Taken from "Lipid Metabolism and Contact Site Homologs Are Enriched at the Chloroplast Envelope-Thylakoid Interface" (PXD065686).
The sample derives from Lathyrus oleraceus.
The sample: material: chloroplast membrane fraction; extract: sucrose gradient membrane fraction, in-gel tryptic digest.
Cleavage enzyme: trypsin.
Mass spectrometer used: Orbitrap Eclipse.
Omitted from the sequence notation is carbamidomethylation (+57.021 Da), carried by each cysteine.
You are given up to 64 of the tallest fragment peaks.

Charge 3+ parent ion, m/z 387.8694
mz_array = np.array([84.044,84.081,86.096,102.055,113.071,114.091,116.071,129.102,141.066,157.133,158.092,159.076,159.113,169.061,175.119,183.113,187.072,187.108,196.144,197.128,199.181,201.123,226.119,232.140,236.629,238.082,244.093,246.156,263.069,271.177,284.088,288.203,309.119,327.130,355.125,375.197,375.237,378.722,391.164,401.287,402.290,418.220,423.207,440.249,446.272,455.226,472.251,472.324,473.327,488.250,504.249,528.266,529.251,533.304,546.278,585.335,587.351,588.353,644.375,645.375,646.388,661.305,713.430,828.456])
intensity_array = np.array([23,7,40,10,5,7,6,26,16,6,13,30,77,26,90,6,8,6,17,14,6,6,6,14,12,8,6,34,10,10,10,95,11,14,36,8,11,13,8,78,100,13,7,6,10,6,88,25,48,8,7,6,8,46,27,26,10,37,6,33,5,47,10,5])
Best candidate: SVM[Oxidation]DKLPEAR (almost certain)
Elemental formula: C48H84N14O17S | Protein: Sulfoquinovosyl transferase sqd2 (KIW84_076735, A0A9D4VZ11) | Location: 340-349 | Precursor neutral mass: 1160.586 Da | Stretches of unproven order: S1-V2
Labelled peaks: 84.044 (imm. E-H2O), 84.081 (imm. K-NH3), 86.096 (imm. L/I), 102.055 (imm. E), 158.092 (y1-NH3), 159.113 (a2), 175.119 (y1), 187.108 (b2), 236.629 (y4 2+), 246.156 (y2), 375.197 (y3), 391.164 (int. M[Oxidation]DK), 455.226 (y4-NH3), 472.251 (y4), 488.250 (y8 2+), 504.249 (int. M[Oxidation]DKL), 585.335 (y5), 713.430 (y6), 828.456 (y7)